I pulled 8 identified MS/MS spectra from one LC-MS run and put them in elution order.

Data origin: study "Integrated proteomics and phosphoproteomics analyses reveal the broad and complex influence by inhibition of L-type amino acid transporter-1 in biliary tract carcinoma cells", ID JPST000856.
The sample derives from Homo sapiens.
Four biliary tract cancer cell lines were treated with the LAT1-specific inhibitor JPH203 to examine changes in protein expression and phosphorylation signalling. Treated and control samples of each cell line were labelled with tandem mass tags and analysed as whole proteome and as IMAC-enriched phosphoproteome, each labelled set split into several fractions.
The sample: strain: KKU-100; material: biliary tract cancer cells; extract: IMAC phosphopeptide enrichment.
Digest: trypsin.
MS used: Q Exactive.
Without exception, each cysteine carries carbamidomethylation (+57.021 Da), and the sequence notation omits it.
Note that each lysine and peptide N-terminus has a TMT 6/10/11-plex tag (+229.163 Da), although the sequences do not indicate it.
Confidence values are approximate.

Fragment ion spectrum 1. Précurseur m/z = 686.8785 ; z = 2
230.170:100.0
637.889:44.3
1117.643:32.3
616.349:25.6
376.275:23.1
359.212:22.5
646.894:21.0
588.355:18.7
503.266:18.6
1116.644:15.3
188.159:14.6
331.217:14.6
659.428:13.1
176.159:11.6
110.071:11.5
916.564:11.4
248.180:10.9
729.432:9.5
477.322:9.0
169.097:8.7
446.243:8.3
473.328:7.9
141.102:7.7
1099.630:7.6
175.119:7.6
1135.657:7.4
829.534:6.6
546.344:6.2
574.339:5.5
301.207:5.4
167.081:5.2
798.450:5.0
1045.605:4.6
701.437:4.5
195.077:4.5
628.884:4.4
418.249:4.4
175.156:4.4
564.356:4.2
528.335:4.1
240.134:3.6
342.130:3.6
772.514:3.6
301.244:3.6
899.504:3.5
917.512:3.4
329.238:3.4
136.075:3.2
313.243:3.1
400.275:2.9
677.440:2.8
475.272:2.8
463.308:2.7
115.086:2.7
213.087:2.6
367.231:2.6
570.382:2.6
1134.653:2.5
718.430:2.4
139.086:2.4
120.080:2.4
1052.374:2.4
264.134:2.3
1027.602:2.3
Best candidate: ESGLIS(ph)TK (confidence 0.98)
Error: +0.6 ppm
Source protein: p21-activated protein kinase-interacting protein 1 (PAK1IP1, Q9NWT1)
Order taken from the database: none
Peaks accounted for:
ion	m/z
cleaved tag	230.170
a1	331.217
b1	359.212
y1	376.275
a2	418.249
b2	446.243
a3	475.272
y2	477.322
b3	503.266
y3-H3PO4	546.344
a4	588.355
b4	616.349
prec-H3PO4(2+)	637.889
y4-H3PO4	659.428
a5	701.437
b5	729.432
y5-H3PO4	772.514
b6-H3PO4	798.450
y6-H3PO4	829.534
b7-H3PO4	899.504
y7-H3PO4	916.564

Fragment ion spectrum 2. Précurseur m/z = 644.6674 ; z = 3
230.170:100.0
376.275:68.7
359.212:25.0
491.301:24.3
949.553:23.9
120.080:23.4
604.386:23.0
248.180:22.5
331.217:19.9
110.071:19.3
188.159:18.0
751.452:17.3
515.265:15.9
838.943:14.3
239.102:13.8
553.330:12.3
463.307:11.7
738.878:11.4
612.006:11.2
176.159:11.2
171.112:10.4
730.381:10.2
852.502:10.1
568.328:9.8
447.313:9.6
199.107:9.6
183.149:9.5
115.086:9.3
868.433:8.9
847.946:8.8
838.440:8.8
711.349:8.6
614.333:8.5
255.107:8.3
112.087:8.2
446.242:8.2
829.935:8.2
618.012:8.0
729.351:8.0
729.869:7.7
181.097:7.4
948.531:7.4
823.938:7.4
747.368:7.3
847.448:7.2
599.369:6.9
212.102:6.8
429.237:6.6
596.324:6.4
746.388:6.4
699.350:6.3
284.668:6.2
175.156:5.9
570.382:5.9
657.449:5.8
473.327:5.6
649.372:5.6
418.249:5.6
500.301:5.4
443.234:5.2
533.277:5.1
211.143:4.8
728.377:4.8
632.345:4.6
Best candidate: ESS(ph)VDRPTFLDK (confidence 0.95)
Error: -0.2 ppm
Source protein: Trinucleotide repeat-containing gene 6C protein (TNRC6C, Q9HCJ0)
Order taken from the database: S3-D5
Peaks accounted for:
ion	m/z
imm. R-NH3	112.087
imm. F	120.080
cleaved tag	230.170
a1	331.217
b1	359.212
y1	376.275
a2	418.249
b6-H3PO4(2+)	443.234
b2	446.242
y2	491.301
b3-H3PO4	515.265
y7(2+)	553.330
y3	604.386
prec-H3PO4(3+)	612.006
b4-H3PO4	614.333
b11-H3PO4(2+)	729.869
y4	751.452
y5	852.502
y6	949.553

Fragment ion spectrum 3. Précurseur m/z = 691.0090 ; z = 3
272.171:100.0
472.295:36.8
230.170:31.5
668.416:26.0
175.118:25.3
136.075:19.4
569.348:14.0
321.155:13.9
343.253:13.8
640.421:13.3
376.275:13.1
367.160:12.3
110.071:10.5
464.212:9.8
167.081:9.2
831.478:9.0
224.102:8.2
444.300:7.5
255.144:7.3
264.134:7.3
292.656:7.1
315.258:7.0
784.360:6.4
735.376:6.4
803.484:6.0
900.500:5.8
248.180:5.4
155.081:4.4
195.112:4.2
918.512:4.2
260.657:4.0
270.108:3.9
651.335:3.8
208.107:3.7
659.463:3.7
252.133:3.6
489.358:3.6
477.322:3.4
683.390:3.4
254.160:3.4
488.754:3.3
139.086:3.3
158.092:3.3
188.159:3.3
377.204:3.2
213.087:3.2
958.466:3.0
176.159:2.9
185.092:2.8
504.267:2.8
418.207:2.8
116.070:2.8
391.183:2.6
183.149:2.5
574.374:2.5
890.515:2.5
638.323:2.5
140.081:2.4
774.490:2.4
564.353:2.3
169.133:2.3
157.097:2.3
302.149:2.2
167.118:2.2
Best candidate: LEPVYSPPGS(ph)PPPGDPR (confidence 0.98)
Error: +1.2 ppm
Source protein: Ribosomal protein S6 kinase alpha-4 (RPS6KA4, O75676)
Order taken from the database: P7-S10, P12-D15
Peaks accounted for:
ion	m/z
imm. Y	136.075
internal PG	155.081
internal SP-CO	157.097
y1-NH3	158.092
internal SP-H2O	167.081
internal PP-CO	167.118
y1	175.118
internal SP	185.092
internal PP	195.112
internal DP	213.087
cleaved tag	230.170
internal PPG	252.133
y2-H2O	254.160
y2-NH3	255.144
internal PGD	270.108
y2	272.171
a1	315.258
b1	343.253
internal PPGD	367.160
a2	444.300
internal PPPGD	464.212
b2	472.295
b3	569.348
y6	638.323
a4	640.421
b4	668.416
y7	735.376
a5	803.484
b5	831.478
a6	890.515
b6-H2O	900.500
b6	918.512
y10-H3PO4	958.466

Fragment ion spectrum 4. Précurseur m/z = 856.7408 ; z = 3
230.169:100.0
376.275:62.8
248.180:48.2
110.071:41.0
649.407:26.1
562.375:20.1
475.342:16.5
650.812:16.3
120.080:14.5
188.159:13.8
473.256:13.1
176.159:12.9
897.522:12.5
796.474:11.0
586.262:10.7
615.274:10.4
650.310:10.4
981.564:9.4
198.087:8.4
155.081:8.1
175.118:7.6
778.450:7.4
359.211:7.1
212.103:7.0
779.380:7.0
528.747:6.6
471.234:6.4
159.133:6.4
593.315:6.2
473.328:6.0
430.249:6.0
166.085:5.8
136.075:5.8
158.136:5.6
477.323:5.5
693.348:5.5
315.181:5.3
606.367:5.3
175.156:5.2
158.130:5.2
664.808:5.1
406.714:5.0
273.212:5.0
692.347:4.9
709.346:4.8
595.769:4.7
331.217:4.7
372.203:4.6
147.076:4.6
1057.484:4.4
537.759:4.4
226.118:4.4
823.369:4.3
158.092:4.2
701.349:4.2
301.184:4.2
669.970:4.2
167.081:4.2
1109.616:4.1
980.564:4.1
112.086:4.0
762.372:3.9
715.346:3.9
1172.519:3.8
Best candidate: AGDRNS(ph)EDDGVVM(ox)TFSSVK (confidence 0.99)
Error: +1.0 ppm
Source protein: Protein AATF (AATF, Q9NY61)
Order taken from the database: A1-D3, S6-M13
Peaks accounted for:
ion	m/z
imm. R-NH3	112.086
imm. F	120.080
cleaved tag	230.169
a1	273.212
b4(2+)	315.181
b5(2+)	372.203
y1	376.275
b6-H3PO4(2+)	406.714
b7-H3PO4(2+)	471.234
b3	473.256
y2	475.342
b8-H3PO4(2+)	528.747
y3	562.375
b9-H3PO4(2+)	586.262
y4	649.407
y5	796.474
y6	897.522
y7-CH4SO	980.564

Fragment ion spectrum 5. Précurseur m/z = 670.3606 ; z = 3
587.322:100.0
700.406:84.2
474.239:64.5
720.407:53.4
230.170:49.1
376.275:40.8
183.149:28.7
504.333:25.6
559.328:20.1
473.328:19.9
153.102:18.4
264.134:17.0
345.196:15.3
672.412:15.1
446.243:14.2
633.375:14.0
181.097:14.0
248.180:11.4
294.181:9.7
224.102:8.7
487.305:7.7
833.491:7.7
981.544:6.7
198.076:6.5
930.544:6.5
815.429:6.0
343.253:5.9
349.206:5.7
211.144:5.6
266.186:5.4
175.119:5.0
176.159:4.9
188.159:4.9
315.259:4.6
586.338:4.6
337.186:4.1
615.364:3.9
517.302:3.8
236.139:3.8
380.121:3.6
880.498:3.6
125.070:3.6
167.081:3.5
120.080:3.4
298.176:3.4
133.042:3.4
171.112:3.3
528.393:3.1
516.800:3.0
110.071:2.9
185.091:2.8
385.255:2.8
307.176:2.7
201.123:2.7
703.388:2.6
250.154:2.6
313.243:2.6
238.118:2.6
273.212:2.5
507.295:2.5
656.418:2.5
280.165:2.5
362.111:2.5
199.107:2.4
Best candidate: DEILPTT(ph)PISEQK (confidence 0.90); else DEILPT(ph)TPISEQK (confidence 0.05)
Error: +3.2 ppm
Source protein: Small ribosomal subunit protein uS3 (RPS3, P23396)
Order taken from the database: P5-T7
Peaks accounted for for the leading candidate:
ion	m/z
internal PT-CO	171.112
internal PT-H2O	181.097
internal LP-CO	183.149
internal PT	199.107
internal IS	201.123
internal LP	211.144
cleaved tag	230.170
internal PIS-H2O	280.165
internal PIS	298.176
b1	345.196
internal PTT(ph)-H2O	362.111
y1	376.275
internal PTT(ph)	380.121
a2	446.243
b2	474.239
y2-NH3	487.305
y2	504.333
y7-H3PO4(2+)	507.295
a3	559.328
b3	587.322
y3-H2O	615.364
y3	633.375
a4	672.412
b4	700.406
y4	720.407
y5	833.491
b6-H2O	880.498
y6	930.544
b7-H3PO4	981.544

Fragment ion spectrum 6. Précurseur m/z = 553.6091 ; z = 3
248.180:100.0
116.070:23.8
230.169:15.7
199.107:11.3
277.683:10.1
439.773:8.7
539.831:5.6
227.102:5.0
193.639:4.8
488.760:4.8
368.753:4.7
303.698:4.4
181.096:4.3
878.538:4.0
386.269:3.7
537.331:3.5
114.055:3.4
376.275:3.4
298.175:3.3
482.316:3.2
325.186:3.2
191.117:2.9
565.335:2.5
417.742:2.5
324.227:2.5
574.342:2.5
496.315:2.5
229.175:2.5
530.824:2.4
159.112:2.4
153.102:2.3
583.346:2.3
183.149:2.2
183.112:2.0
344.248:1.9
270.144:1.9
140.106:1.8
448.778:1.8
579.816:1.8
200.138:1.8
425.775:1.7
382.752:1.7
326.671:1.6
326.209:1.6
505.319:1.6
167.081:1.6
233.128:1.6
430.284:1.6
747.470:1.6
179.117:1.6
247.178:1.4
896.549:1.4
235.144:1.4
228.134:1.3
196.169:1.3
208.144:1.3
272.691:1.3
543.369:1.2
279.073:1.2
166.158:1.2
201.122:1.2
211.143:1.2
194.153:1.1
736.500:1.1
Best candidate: RVS(ph)PLNLSSVT(ph)P (confidence 0.98)
Error: +0.6 ppm
Source protein: Cell division cycle protein 23 homolog (CDC23, Q9UJX2)
Order taken from the database: V2-S3, P4-N6, L7-T11
Peaks accounted for:
ion	m/z
y1	116.070
b1(2+)	193.639
y2-H3PO4	199.107
cleaved tag	230.169
b3-H3PO4(2+)	277.683
y2-H2O	279.073
y3-H3PO4	298.175
internal PLN	325.186
b4-H3PO4(2+)	326.209
b3(2+)	326.671
b5-H3PO4(2+)	382.752
b1	386.269
b6-H3PO4(2+)	439.773
b6(2+)	488.760
b7-H3PO4(2+)	496.315
b8-H3PO4(2+)	539.831
b8-H2O(2+)	579.816
b9-H3PO4(2+)	583.346
b6-H3PO4	878.538

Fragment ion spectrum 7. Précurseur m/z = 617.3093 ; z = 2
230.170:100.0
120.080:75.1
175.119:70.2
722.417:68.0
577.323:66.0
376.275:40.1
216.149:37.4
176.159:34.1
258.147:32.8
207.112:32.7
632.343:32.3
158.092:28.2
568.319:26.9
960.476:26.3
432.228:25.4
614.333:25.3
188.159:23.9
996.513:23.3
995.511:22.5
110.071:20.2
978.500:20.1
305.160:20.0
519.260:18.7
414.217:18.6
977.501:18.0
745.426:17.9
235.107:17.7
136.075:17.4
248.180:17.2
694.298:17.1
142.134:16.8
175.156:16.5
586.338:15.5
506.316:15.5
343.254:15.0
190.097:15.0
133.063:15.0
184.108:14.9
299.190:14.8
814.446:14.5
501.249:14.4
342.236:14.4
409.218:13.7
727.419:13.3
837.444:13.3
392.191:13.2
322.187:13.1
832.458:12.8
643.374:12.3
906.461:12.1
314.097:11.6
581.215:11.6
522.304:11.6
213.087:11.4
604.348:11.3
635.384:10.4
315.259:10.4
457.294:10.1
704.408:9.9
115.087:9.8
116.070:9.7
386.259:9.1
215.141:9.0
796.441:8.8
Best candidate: S(ph)DSLLSFR (confidence 0.99)
Error: +2.9 ppm
Source protein: Cdc42 effector protein 1 (CDC42EP1, Q00587)
Order taken from the database: none
Peaks accounted for:
ion	m/z
imm. F	120.080
y1-NH3	158.092
y1	175.119
cleaved tag	230.170
y2-NH3	305.160
y2	322.187
y3-NH3	392.191
y3	409.218
b2-H3PO4	414.217
b3-H3PO4	501.249
y4	522.304
prec-H3PO4(2+)	568.319
b3-H2O	581.215
b4-H3PO4	614.333
y5	635.384
b4-H2O	694.298
y6-H2O	704.408
y6	722.417
b5-H3PO4	727.419
b6-H3PO4	814.446
y7	837.444

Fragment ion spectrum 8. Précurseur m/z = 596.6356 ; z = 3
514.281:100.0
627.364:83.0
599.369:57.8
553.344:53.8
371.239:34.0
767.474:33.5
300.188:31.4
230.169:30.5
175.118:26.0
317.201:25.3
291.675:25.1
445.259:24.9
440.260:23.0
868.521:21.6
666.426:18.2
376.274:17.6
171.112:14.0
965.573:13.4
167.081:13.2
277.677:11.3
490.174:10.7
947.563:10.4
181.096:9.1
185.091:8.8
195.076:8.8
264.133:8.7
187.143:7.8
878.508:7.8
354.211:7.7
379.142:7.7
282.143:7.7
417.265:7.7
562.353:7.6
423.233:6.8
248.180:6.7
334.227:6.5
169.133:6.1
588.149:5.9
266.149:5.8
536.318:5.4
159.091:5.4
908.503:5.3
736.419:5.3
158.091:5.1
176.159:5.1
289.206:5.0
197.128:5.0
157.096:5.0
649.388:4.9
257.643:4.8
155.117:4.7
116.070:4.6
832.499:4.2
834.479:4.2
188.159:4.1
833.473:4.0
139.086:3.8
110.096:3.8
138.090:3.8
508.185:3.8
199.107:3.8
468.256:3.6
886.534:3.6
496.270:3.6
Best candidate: SQS(ph)LPTTLLS(ph)PVR (confidence 0.99)
Error: +0.9 ppm
Source protein: Protein ITPRID2 (ITPRID2, P28290)
Order taken from the database: S3-S10, P11-V12
Peaks accounted for:
ion	m/z
y1-NH3	158.091
internal PV-CO	169.133
internal PT-CO	171.112
y1	175.118
internal PT-H2O	181.096
internal PV	197.128
internal PT	199.107
cleaved tag	230.169
a1	289.206
b1	317.201
y3-NH3	354.211
y3	371.239
a2	417.265
y4-H3PO4	440.260
b2	445.259
b3-H3PO4	514.281
y5-H3PO4	553.344
b4-H3PO4	627.364
y6-H3PO4	666.426
y7-H3PO4	767.474
y8-H3PO4	868.521
y9-H3PO4	965.573